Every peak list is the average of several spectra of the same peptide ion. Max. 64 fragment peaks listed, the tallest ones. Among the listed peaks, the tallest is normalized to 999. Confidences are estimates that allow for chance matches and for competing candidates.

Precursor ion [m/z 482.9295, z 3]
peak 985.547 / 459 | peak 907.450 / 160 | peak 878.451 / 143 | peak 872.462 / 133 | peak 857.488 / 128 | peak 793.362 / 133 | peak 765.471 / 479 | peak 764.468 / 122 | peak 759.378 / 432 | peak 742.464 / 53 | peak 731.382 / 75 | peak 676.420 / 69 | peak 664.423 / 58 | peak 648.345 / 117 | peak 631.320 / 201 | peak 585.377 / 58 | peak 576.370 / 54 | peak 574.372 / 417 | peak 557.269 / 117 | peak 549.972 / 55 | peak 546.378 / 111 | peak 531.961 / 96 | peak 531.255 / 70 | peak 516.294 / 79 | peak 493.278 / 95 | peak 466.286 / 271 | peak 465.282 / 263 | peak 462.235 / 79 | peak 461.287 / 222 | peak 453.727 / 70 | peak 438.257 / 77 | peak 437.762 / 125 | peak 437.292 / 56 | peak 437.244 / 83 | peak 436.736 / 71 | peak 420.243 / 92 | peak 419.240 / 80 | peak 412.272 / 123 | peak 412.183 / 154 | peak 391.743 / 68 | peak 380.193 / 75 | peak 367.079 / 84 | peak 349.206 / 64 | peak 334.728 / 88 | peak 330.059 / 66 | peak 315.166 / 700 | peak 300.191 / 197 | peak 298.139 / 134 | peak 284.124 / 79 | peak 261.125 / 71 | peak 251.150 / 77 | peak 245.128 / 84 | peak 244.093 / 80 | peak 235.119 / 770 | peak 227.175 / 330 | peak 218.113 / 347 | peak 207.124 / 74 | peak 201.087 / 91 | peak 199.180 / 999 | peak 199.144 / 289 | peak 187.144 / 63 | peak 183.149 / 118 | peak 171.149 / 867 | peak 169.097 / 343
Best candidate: LLPHIPADQFPAQ
Assignment confidence: 0.99
Explained intensity: 41%; Bonds covered: 8 of 12; From protein: Tryptophanase (tnaA, P0A853); Protein positions: 367-379
Fragment assignments:
199.180  a2
201.087  y2-NH3
218.113  y2
227.175  b2
284.124  int(PAD)
298.139  y3-NH3
315.166  y3
412.183  int(PADQ)
419.240  int(HIPA)
420.243  b8-H2O 2+
461.287  b4
462.235  y4
493.278  b9 2+
516.294  int(PHIPA)
546.378  a5
574.372  b5
631.320  int(PHIPAD)
742.464  b7
857.488  b8
985.547  b9

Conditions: The specimen is from Escherichia coli. These are HCD spectra.